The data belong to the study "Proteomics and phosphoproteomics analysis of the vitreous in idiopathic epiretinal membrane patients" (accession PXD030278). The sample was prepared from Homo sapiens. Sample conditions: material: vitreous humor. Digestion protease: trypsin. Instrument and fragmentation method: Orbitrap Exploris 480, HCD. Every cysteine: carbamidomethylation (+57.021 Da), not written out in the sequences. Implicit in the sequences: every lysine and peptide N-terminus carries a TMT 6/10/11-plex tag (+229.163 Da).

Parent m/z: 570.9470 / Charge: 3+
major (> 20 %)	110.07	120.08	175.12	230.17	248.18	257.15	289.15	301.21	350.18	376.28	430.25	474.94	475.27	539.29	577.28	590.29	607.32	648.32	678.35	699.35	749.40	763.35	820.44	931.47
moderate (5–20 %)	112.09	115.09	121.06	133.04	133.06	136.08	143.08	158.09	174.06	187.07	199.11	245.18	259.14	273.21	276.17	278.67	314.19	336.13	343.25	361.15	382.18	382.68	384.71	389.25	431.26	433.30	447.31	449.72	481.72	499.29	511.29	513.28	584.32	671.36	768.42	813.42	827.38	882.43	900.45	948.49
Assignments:
| m/z | ion |
|---|---|
| 230.17 | whole tag |
| 577.28 | b3 |
| 749.40 | y6 |
| 430.25 | b2 |
| 678.35 | y5 |
| 820.44 | y7 |
| 763.35 | b5 |
| 175.12 | y1 |
| 590.29 | y4-NH3 |
| 699.35 | b5-CH4SO |
| 648.32 | b4 |
| 607.32 | y4 |
| 931.47 | y8-NH3 |
| 301.21 | b1 |
| 389.25 | y3 |
| 513.28 | b3-CH4SO |
| 584.32 | b4-CH4SO |
| 158.09 | y1-NH3 |
| 187.07 | int AD |
| 115.09 | int AA-CO |
| 948.49 | y8 |
| 112.09 | imm R-NH3 |
| 361.15 | int AAW[+31.9898] |
| 276.17 | y2 |
| 143.08 | int AA |
| 273.21 | a1 |
| 259.14 | y2-NH3 |
Leading candidate: AEM[+15.9949]ADQAAAW[+31.9898]LTR
Match confidence: 0.90
Alternatives: nothing close
Molecular formula: C69[13C]4H116N19[15N]O25S; Cleavages seen: 12 of 12; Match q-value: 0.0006; Taxon: Homo sapiens; Observed mass: 1709.819 Da; Residues whose order the peaks leave open: none